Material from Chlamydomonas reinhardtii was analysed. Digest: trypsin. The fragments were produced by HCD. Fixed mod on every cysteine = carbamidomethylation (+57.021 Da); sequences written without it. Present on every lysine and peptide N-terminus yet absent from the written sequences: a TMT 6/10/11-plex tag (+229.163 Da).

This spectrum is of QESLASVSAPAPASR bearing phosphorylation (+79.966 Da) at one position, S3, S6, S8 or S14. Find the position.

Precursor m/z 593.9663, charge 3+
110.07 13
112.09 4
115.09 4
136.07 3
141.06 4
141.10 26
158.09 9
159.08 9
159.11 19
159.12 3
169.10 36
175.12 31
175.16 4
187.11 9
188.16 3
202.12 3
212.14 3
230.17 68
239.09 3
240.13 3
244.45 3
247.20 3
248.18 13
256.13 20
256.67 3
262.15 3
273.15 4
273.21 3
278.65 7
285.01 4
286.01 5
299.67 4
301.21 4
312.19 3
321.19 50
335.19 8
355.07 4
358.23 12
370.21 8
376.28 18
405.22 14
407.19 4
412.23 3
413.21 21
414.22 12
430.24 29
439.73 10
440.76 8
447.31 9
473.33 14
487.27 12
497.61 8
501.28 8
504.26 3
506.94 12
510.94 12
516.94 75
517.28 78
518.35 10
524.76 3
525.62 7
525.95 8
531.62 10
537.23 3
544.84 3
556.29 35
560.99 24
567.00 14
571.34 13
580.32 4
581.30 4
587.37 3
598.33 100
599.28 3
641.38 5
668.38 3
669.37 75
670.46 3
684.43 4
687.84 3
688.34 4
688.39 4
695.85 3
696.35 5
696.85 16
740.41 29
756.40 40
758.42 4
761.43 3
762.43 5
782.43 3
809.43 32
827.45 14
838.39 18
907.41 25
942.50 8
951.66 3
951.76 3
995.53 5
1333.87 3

Fits S3, not S6: b5+ at 838.39 and y10+ at 942.50. Take y8+ at 756.40, b5+ at 838.39 and y10+ at 942.50: this evidence fits S3 and not S8. Compatible with y4+ at 430.24, y8+ at 756.40 and b5+ at 838.39: S3. Not compatible: S14. Answer: S3 (QES[Phospho]LASVSAPAPASR).

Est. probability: 99%
Fragment matches: 175.12 [y1+] | 262.15 [y2+] | 430.24 [y4+] | 501.28 [y5+] | 598.33 [y6+] | 299.67 [y6++] | 335.19 [y7++] | 756.40 [y8+] | 942.50 [y10+] | 358.23 [b1+] | 487.27 [b2+] | 838.39 [b5+] | 158.09 [y1-NH3+] | 412.23 [y4-H2O+] | 413.21 [y4-NH3+] | 580.32 [y6-H2O+] | 581.30 [y6-NH3+] | 556.29 [b3-H3PO4+] | 740.41 [b5-H3PO4+] | 827.45 [b6-H3PO4+] | 907.41 [b6-H2O+] | 240.13 [internal-APA] | 256.13 [internal-SAP] | 112.09 [imm(R-NH3)] | 230.17 [whole tag]